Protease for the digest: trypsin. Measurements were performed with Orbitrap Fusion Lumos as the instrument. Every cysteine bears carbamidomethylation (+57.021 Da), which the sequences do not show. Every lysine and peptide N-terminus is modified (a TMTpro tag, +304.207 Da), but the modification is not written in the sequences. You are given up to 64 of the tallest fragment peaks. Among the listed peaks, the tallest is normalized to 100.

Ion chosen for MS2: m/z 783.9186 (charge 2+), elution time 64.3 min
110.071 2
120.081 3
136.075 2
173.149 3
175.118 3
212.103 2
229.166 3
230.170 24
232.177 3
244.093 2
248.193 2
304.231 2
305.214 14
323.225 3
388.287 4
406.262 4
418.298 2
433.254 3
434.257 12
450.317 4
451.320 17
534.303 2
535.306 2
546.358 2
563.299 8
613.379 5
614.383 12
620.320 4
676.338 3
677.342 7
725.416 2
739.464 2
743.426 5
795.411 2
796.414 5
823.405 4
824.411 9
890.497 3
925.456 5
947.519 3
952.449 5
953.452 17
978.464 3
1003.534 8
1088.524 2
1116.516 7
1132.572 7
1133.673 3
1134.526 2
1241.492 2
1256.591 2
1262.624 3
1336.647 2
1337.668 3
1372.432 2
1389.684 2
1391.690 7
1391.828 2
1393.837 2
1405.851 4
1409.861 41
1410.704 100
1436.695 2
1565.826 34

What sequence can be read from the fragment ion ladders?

With a charge of 2+, the precursor at m/z 783.9186 amounts to 1565.823 Da as a neutral molecule.

y ions, from the C-terminus, starting at water plus a proton (19.018):
y1 451.320: +432.302 = K(+304.21)
y2 614.383: +163.063 = Y
y3 743.426: +129.043 = E
y4 890.497: +147.071 = F
y5 947.519: +57.022 = G
From the last y ion up to MH+: 619.31 = a gap that fits E + W, after taking off the terminal +304.21 (order open)

The b ions, taken from the N-terminus, build up from a proton (1.007):
b1 434.257: +433.250 = E with the terminal +304.21
b2 563.299: +129.042 = E
b3 620.320: +57.021 = G
b4 677.342: +57.022 = G
b5 824.411: +147.069 = F
b6 953.452: +129.041 = E
b7 1116.516: +163.064 = Y
Remainder from the last b ion to MH+ minus water: 432.30 = K(+304.21)

The peptide in the match is EEGGFEYK, at 1565.822 Da by calculation.

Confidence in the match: confident
Fragment annotation:
  451.320 y1
  614.383 y2
  743.426 y3
  890.497 y4
  947.519 y5
  434.257 b1
  563.299 b2
  620.320 b3
  677.342 b4
  824.411 b5
  953.452 b6
  1116.516 b7
  725.416 y3-H2O
  406.262 a1
  535.306 a2
  796.414 a5
  925.456 a6
  1088.524 a7
  244.093 internal EGG
  120.081 imm F
  136.075 imm Y
  305.214 whole tag